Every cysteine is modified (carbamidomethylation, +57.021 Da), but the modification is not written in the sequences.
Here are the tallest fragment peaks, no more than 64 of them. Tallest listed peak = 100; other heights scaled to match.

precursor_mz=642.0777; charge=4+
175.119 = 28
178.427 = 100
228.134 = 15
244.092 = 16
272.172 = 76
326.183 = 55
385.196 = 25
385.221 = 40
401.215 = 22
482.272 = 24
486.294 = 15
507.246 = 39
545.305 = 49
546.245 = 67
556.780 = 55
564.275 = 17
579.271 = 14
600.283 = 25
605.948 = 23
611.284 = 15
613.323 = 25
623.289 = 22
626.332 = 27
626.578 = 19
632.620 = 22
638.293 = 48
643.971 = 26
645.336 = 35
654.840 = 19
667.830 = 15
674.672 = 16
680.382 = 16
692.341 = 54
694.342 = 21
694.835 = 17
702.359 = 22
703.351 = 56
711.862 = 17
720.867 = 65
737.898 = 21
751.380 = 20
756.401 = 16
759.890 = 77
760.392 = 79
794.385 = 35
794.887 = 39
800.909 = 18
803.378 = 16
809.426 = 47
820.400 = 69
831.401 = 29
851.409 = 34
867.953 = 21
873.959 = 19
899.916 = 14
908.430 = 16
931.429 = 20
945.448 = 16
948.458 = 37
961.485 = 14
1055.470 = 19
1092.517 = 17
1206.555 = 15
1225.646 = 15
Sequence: RVEPYGENFNKALVQQM[+15.9949]EQLR
Conf.: secure
Formula: C111H177N33O35S | Calculated monoisotopic mass: 2564.2806 Da | Intensity explained: 44% | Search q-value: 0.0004 | Species: Homo sapiens
Fragment assignments:
175.119 y1
385.221 b3
482.272 b4
545.305 y4
645.336 b5
667.830 b11(2+)
680.382 y11(2+)
692.341 y5
694.342 b12-H2O(2+)
694.835 b12-NH3(2+)
702.359 b6
703.351 b12(2+)
751.380 b13-NH3(2+)
756.401 y6-CH4SO
759.890 b13(2+)
760.392 b13(2+) isotope
800.909 b14-NH3(2+)
803.378 y6-NH3
809.426 b14(2+)
820.400 y6
831.401 b7
867.953 y14(2+)
931.429 y7-NH3
945.448 b8
948.458 y7
1092.517 b9
1206.555 b10

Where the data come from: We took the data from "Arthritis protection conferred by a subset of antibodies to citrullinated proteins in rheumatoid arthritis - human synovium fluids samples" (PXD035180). Species sampled: Homo sapiens. Sample details: material: synovial fluid, immunoprecipitated; clinical group: rheumatoid arthritis. The proteins underwent trypsin digestion. Fragmentation by HCD; spectra measured on Orbitrap Fusion Lumos.